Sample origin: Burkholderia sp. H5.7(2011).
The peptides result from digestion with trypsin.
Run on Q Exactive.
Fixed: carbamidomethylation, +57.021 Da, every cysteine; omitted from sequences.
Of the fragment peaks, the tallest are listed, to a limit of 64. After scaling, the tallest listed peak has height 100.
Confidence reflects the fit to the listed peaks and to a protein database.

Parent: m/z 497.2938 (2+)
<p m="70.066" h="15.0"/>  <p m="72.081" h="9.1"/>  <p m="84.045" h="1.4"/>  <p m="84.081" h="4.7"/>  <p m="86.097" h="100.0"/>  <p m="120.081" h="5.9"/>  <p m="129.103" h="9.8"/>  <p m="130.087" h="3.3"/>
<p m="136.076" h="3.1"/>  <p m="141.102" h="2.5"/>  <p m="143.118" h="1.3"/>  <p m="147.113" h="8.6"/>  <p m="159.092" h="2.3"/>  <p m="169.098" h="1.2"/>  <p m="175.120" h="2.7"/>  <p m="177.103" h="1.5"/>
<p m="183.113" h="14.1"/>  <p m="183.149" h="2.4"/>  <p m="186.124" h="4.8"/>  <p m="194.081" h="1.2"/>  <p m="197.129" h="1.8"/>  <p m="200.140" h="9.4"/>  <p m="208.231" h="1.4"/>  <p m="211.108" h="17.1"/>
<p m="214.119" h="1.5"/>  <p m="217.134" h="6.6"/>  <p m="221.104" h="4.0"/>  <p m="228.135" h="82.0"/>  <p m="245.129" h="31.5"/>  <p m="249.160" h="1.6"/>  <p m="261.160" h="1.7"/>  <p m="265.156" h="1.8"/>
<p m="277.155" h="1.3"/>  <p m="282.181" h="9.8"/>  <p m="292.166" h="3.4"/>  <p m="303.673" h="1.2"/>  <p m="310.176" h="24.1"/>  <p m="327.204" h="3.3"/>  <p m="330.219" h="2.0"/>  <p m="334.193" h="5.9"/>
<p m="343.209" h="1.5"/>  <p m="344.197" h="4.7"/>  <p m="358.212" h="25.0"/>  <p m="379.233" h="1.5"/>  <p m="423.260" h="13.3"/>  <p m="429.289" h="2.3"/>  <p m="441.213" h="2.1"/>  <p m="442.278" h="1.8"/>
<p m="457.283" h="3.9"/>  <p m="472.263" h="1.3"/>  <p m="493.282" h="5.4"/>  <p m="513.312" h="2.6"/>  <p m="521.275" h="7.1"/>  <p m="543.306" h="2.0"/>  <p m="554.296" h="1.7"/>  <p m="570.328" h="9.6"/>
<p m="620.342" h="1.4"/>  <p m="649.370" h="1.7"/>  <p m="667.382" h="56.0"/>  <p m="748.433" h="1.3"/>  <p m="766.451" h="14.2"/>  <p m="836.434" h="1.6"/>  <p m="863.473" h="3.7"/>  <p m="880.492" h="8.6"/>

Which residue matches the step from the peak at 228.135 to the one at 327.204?
The residue matching the gap of 99.069 is valine (V), residue mass 99.068.

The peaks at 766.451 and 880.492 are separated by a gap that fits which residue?
The interval measures 114.041 and matches asparagine (N), residue mass 114.043.

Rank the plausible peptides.
LNVPFIYK (99%)

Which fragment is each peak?
ion	m/z
y1	147.113
y2	310.176
y3	423.260
y4	570.328
y5	667.382
y5++	334.193
y6	766.451
y7	880.492
b2	228.135
b3	327.204
y1-H2O	129.103
y1-NH3	130.087
y2-H2O	292.166
y4-NH3++	277.155
y7-NH3	863.473
b2-NH3	211.108
b5-NH3	554.296
a2	200.140
internal-NV-CO	186.124
internal-VP	197.129
internal-NV	214.119
internal-PF-CO	217.134
internal-PF	245.129
internal-FI	261.160
internal-VPF	344.197
internal-PFI	358.212
internal-VPFI	457.283
internal-PFIY	521.275
imm(P)	70.066
imm(V)	72.081
imm(K-NH3)	84.081
imm(L/I)	86.097
imm(F)	120.081
imm(Y)	136.076

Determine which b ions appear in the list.
b2 and b3.

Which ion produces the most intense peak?
Identity of m/z 86.097: imm(L/I) - the immonium ion of leucine or isoleucine.

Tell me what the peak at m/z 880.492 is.
That's y7 at m/z 880.492, in other words the last 7 residues (NVPFIYK), charge 1+.